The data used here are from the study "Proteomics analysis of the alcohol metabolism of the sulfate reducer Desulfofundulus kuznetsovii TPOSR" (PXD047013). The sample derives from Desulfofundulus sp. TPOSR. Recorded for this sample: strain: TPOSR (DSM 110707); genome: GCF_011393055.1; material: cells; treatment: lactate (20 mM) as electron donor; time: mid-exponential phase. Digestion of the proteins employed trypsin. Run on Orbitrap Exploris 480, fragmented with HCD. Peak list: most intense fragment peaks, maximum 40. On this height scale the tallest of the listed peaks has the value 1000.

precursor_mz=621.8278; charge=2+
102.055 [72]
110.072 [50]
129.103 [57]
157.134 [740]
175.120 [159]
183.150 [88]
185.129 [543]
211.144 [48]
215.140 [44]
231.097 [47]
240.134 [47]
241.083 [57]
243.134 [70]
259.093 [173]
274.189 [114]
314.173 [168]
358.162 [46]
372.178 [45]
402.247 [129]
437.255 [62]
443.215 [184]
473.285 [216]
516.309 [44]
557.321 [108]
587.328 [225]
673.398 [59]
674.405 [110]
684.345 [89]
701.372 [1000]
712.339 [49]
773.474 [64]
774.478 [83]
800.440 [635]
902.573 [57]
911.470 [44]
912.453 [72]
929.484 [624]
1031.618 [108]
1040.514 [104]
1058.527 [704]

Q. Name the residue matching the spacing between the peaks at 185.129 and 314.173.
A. For a gap of 129.044, the match is glutamate (E), with residue mass 129.043.

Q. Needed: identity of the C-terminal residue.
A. Arginine, R.

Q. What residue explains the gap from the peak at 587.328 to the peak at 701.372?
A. Between the peaks lies a gap of 114.044, matching asparagine (N), for which the residue mass is 114.043.

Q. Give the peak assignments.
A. immonium E (102.06) | a2 (157.13) | y1 (175.12) | b2 (185.13) | internal LE-CO (215.14) | internal EE-CO (231.10) | internal EE-H2O (241.08) | internal LE (243.13) | internal EE (259.09) | y2 (274.19) | b3 (314.17) | internal EEV (358.16) | internal LEE (372.18) | y3 (402.25) | b4 (443.22) | y4 (473.29) | y5 (587.33) | y6-NH3 (684.35) | y6 (701.37) | y7 (800.44) | y8-H2O (911.47) | y8-NH3 (912.45) | y8 (929.48) | y9-H2O (1040.51) | y9 (1058.53)

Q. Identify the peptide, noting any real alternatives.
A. ALEEVNNAQVR
Probability correct: 99%
Competing matches: nothing close

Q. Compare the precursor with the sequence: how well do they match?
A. Compared with the calculated m/z (621.8255), the error amounts to +3.7 ppm.